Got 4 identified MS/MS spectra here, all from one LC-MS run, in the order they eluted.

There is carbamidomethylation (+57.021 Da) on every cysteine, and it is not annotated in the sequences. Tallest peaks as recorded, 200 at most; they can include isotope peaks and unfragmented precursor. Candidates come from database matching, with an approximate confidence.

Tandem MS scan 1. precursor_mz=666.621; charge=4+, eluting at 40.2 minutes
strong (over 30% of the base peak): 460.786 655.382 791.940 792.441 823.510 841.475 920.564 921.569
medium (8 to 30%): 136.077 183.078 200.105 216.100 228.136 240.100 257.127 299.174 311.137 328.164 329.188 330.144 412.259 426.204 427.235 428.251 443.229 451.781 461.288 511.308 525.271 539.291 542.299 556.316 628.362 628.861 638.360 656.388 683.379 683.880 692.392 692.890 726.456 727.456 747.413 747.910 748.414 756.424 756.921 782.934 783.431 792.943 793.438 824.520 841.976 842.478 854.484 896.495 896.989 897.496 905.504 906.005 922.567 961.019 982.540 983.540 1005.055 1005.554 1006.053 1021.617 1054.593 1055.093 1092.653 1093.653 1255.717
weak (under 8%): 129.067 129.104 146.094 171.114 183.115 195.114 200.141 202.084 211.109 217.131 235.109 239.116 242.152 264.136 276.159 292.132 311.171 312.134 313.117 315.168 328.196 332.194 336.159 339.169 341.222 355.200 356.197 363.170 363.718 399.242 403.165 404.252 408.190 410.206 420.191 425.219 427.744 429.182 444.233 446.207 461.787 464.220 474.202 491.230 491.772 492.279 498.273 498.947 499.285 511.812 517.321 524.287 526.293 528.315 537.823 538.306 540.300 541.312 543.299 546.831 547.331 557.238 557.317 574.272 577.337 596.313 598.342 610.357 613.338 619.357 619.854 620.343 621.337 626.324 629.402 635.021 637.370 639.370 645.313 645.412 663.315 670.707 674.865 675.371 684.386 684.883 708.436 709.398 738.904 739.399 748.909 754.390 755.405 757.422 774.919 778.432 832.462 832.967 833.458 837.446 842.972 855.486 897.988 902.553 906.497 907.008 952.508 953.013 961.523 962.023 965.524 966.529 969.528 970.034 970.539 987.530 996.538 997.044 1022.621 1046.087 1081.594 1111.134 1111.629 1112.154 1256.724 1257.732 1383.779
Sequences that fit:
- INSQLVAQQVAQQYATPPPPKKEK	99%
Bonds covered: 20 of 23
Assignments: y1-H2O 129.104, Imm-Y 136.077, VA internal 171.114, PP internal 195.114, AQ internal 200.105, a2 200.141, NS internal 202.084, b2-NH3 211.109, SQ internal 216.100, b2 228.136, YA internal 235.109, QL internal 242.152, QQ internal 257.127, QY-CO internal 264.136, y2 276.159, QY internal 292.132, VAQ internal 299.174, NSQ-H2O internal 312.134, b3 315.168, AQQ internal 328.164, SQL internal 329.188, NSQ internal 330.144, YAT internal 336.159, QLV internal 341.222, QQV internal 356.197, QYA internal 363.170, y3 404.252, y7^2+ 412.259, QQY internal 420.191, b4-H2O 425.219, b4-NH3 426.204, VAQQ internal 427.235, b4 443.229, b4 iso1 444.233, y8-H2O^2+ 451.781, y8^2+ 460.786, y8^2+ iso1 461.288, y8^2+ iso2 461.787, QYAT internal 464.220, AQQY internal 491.230, y9^2+ 511.308, y9^2+ iso1 511.812, PPPPK internal 517.321, a5 528.315, y10-H2O^2+ 537.823, b5-H2O 538.306, b5-NH3 539.291, y10^2+ 546.831, b5 556.316, b5 iso1 557.317, y11-H2O^2+ 619.357, y11-NH3^2+ 619.854, y11^2+ 628.362, y11^2+ iso1 628.861, y5 629.402, b6-H2O 637.370, b6-NH3 638.360, PPPPKK internal 645.412, b6 655.382, b6 iso1 656.388, y12-H2O^2+ 683.379, y12-NH3^2+ 683.880, y12-NH3^2+ iso1 684.386, y12-NH3^2+ iso2 684.883, y12^2+ 692.392, y12^2+ iso1 692.890, b7-NH3 709.398, y6 726.456, y6 iso1 727.456, y13-H2O^2+ 747.413, y13-NH3^2+ 747.910, y13-NH3^2+ iso1 748.414, y13^2+ 756.424, y13^2+ iso1 756.921, y13^2+ iso2 757.422, y14-H2O^2+ 782.934, y14-NH3^2+ 783.431, y14^2+ 791.940, y14^2+ iso1 792.441, y14^2+ iso2 792.943, y14^2+ iso3 793.438, y7 823.510, y7 iso1 824.520, y15-H2O^2+ 832.462, y15-H2O^2+ iso1 832.967, b8-NH3 837.446, y15^2+ 841.475, y15^2+ iso1 841.976, y15^2+ iso2 842.478, y15^2+ iso3 842.972, b8 854.484, b8 iso1 855.486, y16-H2O^2+ 896.495, y16-NH3^2+ 896.989, y16-NH3^2+ iso1 897.496, y8-H2O 902.553, y16^2+ 905.504, y16^2+ iso1 906.005, y8 920.564, y8 iso1 921.569, y8 iso2 922.567, y17-NH3^2+ 961.019, y17-NH3^2+ iso1 961.523, y17-NH3^2+ iso2 962.023, b9-NH3 965.524, b9-NH3 iso1 966.529, y17^2+ 969.528, y17^2+ iso1 970.034, y17^2+ iso2 970.539, b9 982.540, b9 iso1 983.540, y18-NH3^2+ 996.538, y18-NH3^2+ iso1 997.044, y18^2+ 1005.055, y18^2+ iso1 1005.554, y18^2+ iso2 1006.053, y9 1021.617, y9 iso1 1022.621, y19^2+ 1054.593, y19^2+ iso1 1055.093, y10 1092.653, y10 iso1 1093.653, y20^2+ 1111.134, y20^2+ iso1 1111.629, y11 1255.717, y11 iso1 1256.724, y11 iso2 1257.732, y12 1383.779

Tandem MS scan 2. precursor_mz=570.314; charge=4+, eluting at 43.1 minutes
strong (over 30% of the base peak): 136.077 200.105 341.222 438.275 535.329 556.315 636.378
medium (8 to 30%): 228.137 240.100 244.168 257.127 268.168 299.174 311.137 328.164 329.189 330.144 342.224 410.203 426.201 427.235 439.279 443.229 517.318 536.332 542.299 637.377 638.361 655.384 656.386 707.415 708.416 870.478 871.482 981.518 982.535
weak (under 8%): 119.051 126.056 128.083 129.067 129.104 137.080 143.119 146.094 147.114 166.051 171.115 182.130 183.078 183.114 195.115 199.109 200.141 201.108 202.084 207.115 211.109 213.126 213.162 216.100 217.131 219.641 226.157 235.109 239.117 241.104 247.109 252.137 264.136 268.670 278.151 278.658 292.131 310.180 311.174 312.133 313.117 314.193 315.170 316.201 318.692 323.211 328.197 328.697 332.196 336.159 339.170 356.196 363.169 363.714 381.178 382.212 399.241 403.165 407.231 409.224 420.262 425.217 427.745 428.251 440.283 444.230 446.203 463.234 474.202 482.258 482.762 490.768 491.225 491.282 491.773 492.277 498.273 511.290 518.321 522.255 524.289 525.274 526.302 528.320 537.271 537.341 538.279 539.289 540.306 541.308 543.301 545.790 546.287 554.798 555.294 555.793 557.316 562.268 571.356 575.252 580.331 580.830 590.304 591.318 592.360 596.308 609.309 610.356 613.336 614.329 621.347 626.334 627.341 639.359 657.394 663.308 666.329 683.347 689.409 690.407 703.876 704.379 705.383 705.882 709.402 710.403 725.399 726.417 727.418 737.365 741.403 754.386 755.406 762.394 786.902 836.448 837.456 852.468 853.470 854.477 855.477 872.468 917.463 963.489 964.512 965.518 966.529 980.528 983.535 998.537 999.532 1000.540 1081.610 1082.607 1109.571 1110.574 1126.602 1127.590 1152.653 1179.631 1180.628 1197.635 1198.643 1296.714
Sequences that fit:
- INSQLVAQQVAQQYATPPPPK	99%
Bonds covered: 19 of 20
Assignments: y1-H2O 129.104, Imm-Y 136.077, Imm-Y iso1 137.080, y1 147.114, y3^2+ 171.115, PP internal 195.115, TP internal 199.109, AQ internal 200.105, a2 200.141, AQ internal iso1 201.108, NS internal 202.084, YA-CO internal 207.115, b2-NH3 211.109, LV internal 213.162, SQ internal 216.100, y4^2+ 219.641, y2-H2O 226.157, b2 228.137, YA internal 235.109, y2 244.168, QQ internal 257.127, QY-CO internal 264.136, y5^2+ 268.168, y5^2+ iso1 268.670, QY internal 292.131, VAQ internal 299.174, y6-NH3^2+ 310.180, NSQ-H2O internal 312.133, b3 315.170, y6^2+ 318.692, y3-H2O 323.211, AQQ internal 328.164, NSQ internal 330.144, YAT internal 336.159, y3 341.222, y3 iso1 342.224, QQV internal 356.196, QYA internal 363.169, y4-H2O 420.262, b4-H2O 425.217, b4-NH3 426.201, y8-NH3^2+ 427.235, y4 438.275, y4 iso1 439.279, y4 iso2 440.283, b4 443.229, b4 iso1 444.230, y9-H2O^2+ 490.768, y18^4+ 491.773, a5 528.320, y5 535.329, y5 iso1 536.332, b5-NH3 539.289, y10-H2O^2+ 554.798, y10-NH3^2+ 555.294, y10-NH3^2+ iso1 555.793, b5 556.315, b5 iso1 557.316, y6 636.378, y6 iso1 637.377, b6-NH3 638.361, b6-NH3 iso1 639.359, b6 655.384, b6 iso1 656.386, b6 iso2 657.394, y7-H2O 689.409, y7-H2O iso1 690.407, y13-H2O^2+ 703.876, y13-H2O^2+ iso1 704.379, y7 707.415, y7 iso1 708.416, b7-NH3 709.402, b7-NH3 iso1 710.403, b7 726.417, b7 iso1 727.418, b8-NH3 837.456, y8-H2O 852.468, y8-H2O iso1 853.470, b8 854.477, b8 iso1 855.477, y8 870.478, y8 iso1 871.482, b9-NH3 965.518, b9-NH3 iso1 966.529, y9-H2O 980.528, y9-NH3 981.518, b9 982.535, b9 iso1 983.535, y9 998.537, b10 1081.610, b10 iso1 1082.607, y10-NH3 1109.571, y10-NH3 iso1 1110.574, y10 1126.602, b11 1152.653, y11-H2O 1179.631, y11 1197.635, y11 iso1 1198.643, y12 1296.714

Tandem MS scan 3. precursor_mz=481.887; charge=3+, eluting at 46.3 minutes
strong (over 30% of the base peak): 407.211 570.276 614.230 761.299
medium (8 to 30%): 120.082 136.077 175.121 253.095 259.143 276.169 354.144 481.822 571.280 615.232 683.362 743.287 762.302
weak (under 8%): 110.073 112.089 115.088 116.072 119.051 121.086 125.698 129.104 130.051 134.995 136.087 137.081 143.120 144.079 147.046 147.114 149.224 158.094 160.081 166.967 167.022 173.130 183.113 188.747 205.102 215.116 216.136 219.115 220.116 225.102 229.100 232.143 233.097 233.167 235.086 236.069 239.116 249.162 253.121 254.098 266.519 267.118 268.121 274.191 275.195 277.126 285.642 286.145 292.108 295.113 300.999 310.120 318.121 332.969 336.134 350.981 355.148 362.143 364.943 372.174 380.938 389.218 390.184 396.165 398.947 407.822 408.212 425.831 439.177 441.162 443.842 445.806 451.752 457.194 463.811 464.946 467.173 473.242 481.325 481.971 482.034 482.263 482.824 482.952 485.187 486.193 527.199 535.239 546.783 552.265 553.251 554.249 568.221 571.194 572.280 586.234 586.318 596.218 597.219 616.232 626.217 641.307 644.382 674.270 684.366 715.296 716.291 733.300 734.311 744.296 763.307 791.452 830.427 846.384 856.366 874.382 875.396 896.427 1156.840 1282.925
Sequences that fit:
- DHTMEFIYMTR	99%
Bonds covered: 9 of 10
Assignments: Imm-H 110.073, Imm-R-NH3 112.089, Imm-F 120.082, Imm-F iso1 121.086, Imm-Y 136.077, Imm-Y iso1 137.081, y1-NH3 158.094, y1 175.121, TM-CO internal 205.102, a2 225.102, TM internal 233.097, b2-H2O 235.086, HT internal 239.116, b2 253.095, b2 iso1 254.098, y2-NH3 259.143, YM-CO internal 267.118, YM-CO internal iso1 268.121, y2 276.169, y4-NH3^2+ 277.126, y4^2+ 285.642, y4^2+ iso1 286.145, YM internal 295.113, b3-H2O 336.134, b3 354.144, b3 iso1 355.148, TME internal 362.143, y3-NH3 390.184, YMT internal 396.165, y3 407.211, y3 iso1 408.212, a4 457.194, b4-H2O 467.173, b4 485.187, b4 iso1 486.193, y4-H2O 552.265, y4-NH3 553.251, y4-NH3 iso1 554.249, y4 570.276, y4 iso1 571.280, y4 iso2 572.280, a5 586.234, b5-H2O 596.218, b5-H2O iso1 597.219, b5 614.230, b5 iso1 615.232, b5 iso2 616.232, y5 683.362, y5 iso1 684.366, a6 733.300, b6-H2O 743.287, b6-H2O iso1 744.296, b6 761.299, b6 iso1 762.302, b6 iso2 763.307, y6 830.427, a7 846.384, b7-H2O 856.366, b7 874.382

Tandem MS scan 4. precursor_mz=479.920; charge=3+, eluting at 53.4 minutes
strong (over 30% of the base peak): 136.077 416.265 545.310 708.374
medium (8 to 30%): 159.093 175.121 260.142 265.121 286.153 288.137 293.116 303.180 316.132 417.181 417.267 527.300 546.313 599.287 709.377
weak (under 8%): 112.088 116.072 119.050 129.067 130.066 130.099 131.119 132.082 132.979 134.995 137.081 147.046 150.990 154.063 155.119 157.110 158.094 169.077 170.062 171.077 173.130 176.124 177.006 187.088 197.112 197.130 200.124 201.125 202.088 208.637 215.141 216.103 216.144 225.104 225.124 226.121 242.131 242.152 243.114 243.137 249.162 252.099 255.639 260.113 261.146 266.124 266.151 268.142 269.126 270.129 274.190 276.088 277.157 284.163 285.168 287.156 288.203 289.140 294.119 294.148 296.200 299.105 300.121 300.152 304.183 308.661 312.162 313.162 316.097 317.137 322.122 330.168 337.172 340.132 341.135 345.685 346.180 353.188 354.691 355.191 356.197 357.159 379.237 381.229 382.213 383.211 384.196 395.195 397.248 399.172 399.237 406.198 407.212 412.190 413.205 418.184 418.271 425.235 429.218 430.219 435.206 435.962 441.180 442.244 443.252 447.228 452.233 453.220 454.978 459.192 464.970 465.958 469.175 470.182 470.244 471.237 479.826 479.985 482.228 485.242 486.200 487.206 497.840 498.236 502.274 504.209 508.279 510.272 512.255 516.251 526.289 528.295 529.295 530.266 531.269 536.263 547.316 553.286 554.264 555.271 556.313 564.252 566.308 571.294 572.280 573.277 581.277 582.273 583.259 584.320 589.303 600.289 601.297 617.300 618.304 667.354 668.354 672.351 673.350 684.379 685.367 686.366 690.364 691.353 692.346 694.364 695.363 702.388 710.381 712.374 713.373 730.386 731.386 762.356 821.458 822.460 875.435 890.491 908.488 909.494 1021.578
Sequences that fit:
- TWELSLYELQR	99%
Bonds covered: 9 of 10
Assignments: Imm-R-NH3 112.088, Imm-Y 136.077, Imm-Y iso1 137.081, y1-H2O 157.110, y1-NH3 158.094, Imm-W 159.093, LS-CO internal 173.130, y1 175.121, y1 iso1 176.124, y3-NH3^2+ 200.124, LS internal 201.125, y3^2+ 208.637, EL-CO internal 215.141, EL-CO internal iso1 216.144, EL-H2O internal 225.124, LQ internal 242.152, EL internal 243.137, LY-CO internal 249.162, a2 260.142, a2 iso1 261.146, YE-CO internal 265.121, YE-CO internal iso1 266.124, LY internal 277.157, y2-H2O 285.168, y2-NH3 286.153, y2-NH3 iso1 287.156, b2 288.137, b2 iso1 289.140, YE internal 293.116, YE internal iso1 294.119, y2 303.180, y2 iso1 304.183, WE internal 316.132, WE internal iso1 317.137, ELS internal 330.168, y5-H2O^2+ 345.685, y5-NH3^2+ 346.180, y5^2+ 354.691, y5^2+ iso1 355.191, b3-H2O 399.172, y3-NH3 399.237, LYE internal 406.198, y3 416.265, b3 417.181, y3 iso1 417.267, b3 iso1 418.184, y3 iso2 418.271, WEL internal 429.218, WEL internal iso1 430.219, ELSL internal 443.252, a4 502.274, b4-H2O 512.255, WELS internal 516.251, y4-H2O 527.300, b4 530.266, b4 iso1 531.269, y4 545.310, y4 iso1 546.313, y4 iso2 547.316, a5 589.303, b5-H2O 599.287, b5-H2O iso1 600.289, b5-H2O iso2 601.297, b5 617.300, b5 iso1 618.304, y5-H2O 690.364, y5-NH3 691.353, a6 702.388, y5 708.374, y5 iso1 709.377, y5 iso2 710.381, b6-H2O 712.374, b6-H2O iso1 713.373, b6 730.386, b6 iso1 731.386, y6 821.458, y6 iso1 822.460, b7-H2O 875.435, y7 908.488, y7 iso1 909.494, y8 1021.578

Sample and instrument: Biological source: Homo sapiens. Digestion was done with trypsin. Acquired with HCD fragmentation.